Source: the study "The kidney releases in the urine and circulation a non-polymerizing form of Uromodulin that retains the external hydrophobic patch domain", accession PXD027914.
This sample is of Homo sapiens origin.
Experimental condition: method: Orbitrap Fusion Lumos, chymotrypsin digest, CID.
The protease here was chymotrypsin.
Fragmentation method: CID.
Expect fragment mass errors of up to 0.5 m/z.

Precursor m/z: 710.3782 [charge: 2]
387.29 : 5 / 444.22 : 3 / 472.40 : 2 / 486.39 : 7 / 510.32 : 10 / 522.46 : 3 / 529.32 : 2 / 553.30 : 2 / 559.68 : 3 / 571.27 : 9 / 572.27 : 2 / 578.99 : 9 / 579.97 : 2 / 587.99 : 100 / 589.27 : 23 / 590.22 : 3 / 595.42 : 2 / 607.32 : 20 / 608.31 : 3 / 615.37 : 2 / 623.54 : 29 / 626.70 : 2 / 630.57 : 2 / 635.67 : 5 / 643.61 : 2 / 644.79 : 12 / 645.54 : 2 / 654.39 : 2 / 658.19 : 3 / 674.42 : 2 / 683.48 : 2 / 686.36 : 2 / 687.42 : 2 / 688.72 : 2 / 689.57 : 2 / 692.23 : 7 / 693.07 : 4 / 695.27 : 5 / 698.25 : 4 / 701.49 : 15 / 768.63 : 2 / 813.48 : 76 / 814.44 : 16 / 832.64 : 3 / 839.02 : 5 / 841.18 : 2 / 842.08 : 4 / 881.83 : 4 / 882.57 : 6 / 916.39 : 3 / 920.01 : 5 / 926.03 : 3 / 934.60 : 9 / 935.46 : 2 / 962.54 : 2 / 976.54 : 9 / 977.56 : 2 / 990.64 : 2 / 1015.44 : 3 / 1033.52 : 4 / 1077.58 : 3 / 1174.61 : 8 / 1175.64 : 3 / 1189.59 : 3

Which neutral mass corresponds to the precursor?
1418.742 Da, i.e. (m/z − 1.00728) × 2.

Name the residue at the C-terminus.
L/I (leucine or isoleucine).

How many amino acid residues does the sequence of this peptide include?
Residues: 13.

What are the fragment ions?
- 387.29: y3
- 486.39: y4
- 615.37: y5
- 813.48: y7
- 976.54: y8
- 1077.58: y9
- 1174.61: y10
- 587.99: y10^2
- 623.54: y11^2
- 444.22: b5
- 607.32: b6
- 934.60: b9
- 1033.52: b10
- 1189.59: b11
- 644.79: b12^2
- 578.99: y10-18^2
- 589.27: b6-18
- 686.36: b7-18
- 916.39: b9-18
- 1015.44: b10-18
- 701.49: precursor-18^2
- 590.22: b6-18 isotope
- 608.31: b6 isotope
- 814.44: y7 isotope
- 935.46: b9 isotope
- 977.56: y8 isotope
- 1175.64: y10 isotope

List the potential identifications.
- SSAPTYPTEVRVL 99%

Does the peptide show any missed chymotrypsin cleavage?
No site was missed.

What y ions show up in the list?
y3, y4, y5, y7, y8, y9, y10 and y11.

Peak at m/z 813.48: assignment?
m/z 813.48 corresponds to y7, i.e. the last 7 residues (PTEVRVL), charge 1+.

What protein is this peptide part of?
Protocadherin Fat 4 (FAT4, Q6V0I7), residues 112 to 124.